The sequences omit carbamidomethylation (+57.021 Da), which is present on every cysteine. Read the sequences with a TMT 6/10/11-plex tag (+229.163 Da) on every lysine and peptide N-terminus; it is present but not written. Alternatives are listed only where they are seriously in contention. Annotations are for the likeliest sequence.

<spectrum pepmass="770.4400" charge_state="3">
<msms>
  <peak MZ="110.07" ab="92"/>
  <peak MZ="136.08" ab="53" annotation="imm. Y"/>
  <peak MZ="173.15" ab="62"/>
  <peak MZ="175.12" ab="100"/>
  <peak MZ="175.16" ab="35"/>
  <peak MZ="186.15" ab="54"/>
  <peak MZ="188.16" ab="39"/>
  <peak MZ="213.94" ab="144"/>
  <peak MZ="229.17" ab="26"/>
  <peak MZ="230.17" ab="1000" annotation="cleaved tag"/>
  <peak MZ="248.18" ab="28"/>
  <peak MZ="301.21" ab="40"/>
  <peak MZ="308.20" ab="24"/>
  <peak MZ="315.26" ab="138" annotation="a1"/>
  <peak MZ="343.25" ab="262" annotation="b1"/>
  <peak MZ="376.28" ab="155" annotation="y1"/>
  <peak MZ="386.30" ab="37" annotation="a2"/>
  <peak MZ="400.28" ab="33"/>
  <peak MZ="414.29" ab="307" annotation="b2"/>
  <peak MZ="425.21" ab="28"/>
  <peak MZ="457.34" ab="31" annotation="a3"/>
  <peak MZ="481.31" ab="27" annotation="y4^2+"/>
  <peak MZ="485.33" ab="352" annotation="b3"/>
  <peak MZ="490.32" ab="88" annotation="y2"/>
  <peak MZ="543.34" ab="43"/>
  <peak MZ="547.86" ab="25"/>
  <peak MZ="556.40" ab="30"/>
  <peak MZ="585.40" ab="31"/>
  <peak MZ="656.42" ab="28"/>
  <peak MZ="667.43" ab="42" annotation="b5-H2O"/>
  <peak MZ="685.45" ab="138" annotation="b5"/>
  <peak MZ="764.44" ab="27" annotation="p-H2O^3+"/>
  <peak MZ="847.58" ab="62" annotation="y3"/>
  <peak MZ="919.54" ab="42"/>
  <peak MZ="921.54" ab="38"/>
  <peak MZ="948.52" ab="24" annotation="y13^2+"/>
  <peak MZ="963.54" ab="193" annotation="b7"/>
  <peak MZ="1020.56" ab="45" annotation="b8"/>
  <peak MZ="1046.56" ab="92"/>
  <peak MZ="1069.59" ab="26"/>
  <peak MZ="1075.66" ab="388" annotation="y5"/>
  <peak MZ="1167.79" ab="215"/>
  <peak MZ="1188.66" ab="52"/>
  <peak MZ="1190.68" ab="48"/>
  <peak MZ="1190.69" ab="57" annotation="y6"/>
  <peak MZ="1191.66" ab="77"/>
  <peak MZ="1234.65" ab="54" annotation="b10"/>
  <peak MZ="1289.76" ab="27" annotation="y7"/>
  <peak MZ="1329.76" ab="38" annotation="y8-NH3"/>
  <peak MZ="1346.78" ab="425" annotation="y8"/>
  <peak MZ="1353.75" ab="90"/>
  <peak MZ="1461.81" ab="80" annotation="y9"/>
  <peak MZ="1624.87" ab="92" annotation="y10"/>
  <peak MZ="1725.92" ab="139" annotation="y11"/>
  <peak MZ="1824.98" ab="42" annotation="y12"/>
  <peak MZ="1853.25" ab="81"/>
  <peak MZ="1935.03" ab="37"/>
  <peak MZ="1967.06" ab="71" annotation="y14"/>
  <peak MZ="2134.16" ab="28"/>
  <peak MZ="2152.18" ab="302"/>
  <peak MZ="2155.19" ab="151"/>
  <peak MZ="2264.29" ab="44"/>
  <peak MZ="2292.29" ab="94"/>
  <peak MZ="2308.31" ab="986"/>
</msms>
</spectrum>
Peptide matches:
1. LAAVTYN(+0.98)GVDNNKNK	99%
Mods: deamidation on N7
Chemical formula: C93[13C]12H172N23[15N]3O31
Calculated monoisotopic mass: 2308.2995 Da
Error: -0.6 ppm
Matched intensity: 57%
Backbone bonds with an ion: 14 of 14
Neutral mass: 2308.298 Da

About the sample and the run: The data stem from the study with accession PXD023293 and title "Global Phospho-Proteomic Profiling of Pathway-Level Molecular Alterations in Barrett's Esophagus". Origin (species): Homo sapiens. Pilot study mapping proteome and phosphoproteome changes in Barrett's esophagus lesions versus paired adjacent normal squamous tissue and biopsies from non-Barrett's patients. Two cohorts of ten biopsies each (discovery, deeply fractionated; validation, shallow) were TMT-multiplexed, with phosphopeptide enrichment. The sample: material: esophageal biopsy; multiplexed: Barrett's esophagus, paired adjacent normal and non-Barrett's control biopsies. Digestion was done with trypsin. Mass spectrometer: Q Exactive HF-X. Fragments with a clear isotope pattern were recalculated as singly charged ions.